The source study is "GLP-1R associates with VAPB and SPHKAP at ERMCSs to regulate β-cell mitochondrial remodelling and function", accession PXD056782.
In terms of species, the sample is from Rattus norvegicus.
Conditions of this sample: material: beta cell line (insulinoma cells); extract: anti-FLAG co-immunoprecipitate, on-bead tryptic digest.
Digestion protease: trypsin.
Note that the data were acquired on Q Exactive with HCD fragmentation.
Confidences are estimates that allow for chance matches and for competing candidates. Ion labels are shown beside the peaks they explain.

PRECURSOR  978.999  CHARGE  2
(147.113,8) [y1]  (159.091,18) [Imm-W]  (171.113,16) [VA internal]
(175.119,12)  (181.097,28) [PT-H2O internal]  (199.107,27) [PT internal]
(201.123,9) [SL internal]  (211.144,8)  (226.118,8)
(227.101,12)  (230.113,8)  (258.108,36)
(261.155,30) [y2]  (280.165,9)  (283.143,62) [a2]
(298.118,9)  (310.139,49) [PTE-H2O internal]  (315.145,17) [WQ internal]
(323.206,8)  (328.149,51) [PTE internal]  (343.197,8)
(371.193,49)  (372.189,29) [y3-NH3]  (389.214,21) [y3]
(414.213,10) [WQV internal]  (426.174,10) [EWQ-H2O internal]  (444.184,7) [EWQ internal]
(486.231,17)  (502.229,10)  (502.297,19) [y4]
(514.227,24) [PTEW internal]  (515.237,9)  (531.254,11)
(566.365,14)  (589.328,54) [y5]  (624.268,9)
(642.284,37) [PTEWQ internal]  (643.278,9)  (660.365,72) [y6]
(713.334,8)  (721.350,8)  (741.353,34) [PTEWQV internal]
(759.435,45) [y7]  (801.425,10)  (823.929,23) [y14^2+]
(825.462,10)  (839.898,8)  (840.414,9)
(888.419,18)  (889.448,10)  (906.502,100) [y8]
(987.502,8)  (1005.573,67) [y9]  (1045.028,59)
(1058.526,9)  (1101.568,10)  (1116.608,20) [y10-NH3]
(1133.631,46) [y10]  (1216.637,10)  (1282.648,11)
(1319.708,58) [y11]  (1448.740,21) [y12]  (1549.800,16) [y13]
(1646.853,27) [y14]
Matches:
#1 FYPTEWQVFVASLQNK	0.99
Share of listed intensity explained: 71%; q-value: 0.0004; Organism: Rattus norvegicus; Precursor neutral mass: 1955.983 Da